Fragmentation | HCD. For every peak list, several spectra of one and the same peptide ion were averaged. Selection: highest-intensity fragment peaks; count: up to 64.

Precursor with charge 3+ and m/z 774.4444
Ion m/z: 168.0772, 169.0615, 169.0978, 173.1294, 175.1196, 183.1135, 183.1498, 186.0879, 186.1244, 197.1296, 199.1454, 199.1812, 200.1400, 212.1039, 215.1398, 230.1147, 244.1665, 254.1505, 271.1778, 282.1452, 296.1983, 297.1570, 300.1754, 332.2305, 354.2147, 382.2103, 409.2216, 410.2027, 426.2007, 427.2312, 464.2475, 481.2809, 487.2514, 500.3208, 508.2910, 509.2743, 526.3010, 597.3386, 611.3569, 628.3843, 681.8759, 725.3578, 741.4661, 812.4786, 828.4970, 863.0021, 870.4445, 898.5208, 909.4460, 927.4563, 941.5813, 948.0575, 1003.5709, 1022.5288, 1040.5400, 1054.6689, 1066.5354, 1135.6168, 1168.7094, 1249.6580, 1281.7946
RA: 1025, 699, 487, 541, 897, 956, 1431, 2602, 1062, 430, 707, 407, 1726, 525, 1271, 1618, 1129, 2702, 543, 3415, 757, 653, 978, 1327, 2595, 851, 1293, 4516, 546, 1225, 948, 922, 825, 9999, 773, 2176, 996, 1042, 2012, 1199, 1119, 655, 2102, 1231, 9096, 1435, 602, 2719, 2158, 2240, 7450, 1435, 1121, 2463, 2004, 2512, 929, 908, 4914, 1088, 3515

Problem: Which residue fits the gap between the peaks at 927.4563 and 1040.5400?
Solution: Peak-to-peak difference 113.0837; matches leucine or isoleucine (L/I), residue mass 113.0841.

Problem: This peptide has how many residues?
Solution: A total of 23 residues.

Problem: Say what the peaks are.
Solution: y3 (332.2305), y5 (500.3208), y6 (628.3843), y7 (741.4661), y8 (828.4970), y9 (941.5813), y10 (1054.6689), y11 (1168.7094), y12 (1281.7946), y16++ (812.4786), y17++ (863.0021), y18++ (898.5208), y19++ (948.0575), b2 (186.0879), b4 (427.2312), b5 (526.3010), b6 (597.3386), b10 (927.4563), b11 (1040.5400), y6-NH3 (611.3569), y20-NH3++ (1003.5709), b2-H2O (168.0772), b2-NH3 (169.0615), b3-NH3 (282.1452), b4-H2O (409.2216), b4-NH3 (410.2027), b5-H2O (508.2910), b5-NH3 (509.2743), b10-H2O (909.4460), b11-H2O (1022.5288), b12-H2O (1135.6168), b13-H2O (1249.6580), a3 (271.1778), internal PA (169.0978), internal GK (186.1244), internal ATG-H2O (212.1039), internal ATG (230.1147), internal QPA (297.1570), internal PAGK (354.2147)

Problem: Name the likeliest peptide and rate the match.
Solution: QGIQVATGDGILNLLSLQPAGKK, probability 99%

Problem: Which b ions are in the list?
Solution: b2, b4, b5, b6, b10 and b11.